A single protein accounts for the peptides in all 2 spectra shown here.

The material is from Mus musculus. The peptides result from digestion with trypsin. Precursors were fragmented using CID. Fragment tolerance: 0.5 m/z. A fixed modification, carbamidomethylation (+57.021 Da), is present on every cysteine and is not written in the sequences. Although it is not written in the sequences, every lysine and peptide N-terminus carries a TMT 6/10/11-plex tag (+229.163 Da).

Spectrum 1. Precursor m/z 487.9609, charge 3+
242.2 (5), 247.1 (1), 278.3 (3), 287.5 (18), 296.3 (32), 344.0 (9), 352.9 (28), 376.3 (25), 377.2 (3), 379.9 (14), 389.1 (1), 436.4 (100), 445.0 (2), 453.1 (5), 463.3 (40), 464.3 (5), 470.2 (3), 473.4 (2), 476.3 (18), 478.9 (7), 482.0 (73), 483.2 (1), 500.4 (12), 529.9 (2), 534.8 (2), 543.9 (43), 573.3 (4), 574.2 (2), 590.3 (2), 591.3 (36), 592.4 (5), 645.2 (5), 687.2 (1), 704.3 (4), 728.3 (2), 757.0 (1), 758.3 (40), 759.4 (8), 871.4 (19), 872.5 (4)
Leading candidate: VSNDIIQSK
Reliability: 0.99
Ion assignments:
y3++ 296.3
y4++ 352.9
y1 376.3
y1 M+1 377.2
b5++ 379.9
b6++ 436.4
y2 463.3
y2 M+1 464.3
precursor-H2O+++ 482.0
b7++ 500.4
b8-H2O++ 534.8
b8++ 543.9
y3-H2O 573.3
y3 591.3
y3 M+1 592.4
b4 645.2
y4 704.3
b5 758.3
b5 M+1 759.4
b6 871.4
b6 M+1 872.5

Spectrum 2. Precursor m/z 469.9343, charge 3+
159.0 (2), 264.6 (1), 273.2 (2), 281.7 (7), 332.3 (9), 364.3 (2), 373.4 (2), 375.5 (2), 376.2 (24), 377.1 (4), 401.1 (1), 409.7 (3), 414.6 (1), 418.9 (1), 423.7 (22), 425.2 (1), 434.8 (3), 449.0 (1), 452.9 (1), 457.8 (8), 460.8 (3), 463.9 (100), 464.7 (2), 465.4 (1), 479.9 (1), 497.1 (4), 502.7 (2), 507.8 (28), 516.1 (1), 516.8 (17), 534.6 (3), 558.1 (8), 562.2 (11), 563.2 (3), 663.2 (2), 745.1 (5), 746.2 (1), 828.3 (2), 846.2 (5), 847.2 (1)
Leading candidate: EVASETWK
Reliability: 0.95
Ion assignments:
imm W 159.0
y3++ 332.3
y1 376.2
y1 M+1 377.1
b6++ 423.7
precursor-H2O+++ 463.9
b7-H2O++ 507.8
b7++ 516.8
y2 562.2
y2 M+1 563.2
b5 745.1
b5 M+1 746.2
b6 846.2
b6 M+1 847.2

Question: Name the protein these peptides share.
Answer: Neural cell adhesion molecule 2 (Ncam2, O35136).

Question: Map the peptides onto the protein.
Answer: EVASETWK (536-543), VSNDIIQSK (823-831).

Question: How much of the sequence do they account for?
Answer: Coverage: 17 of 837 residues, 2%.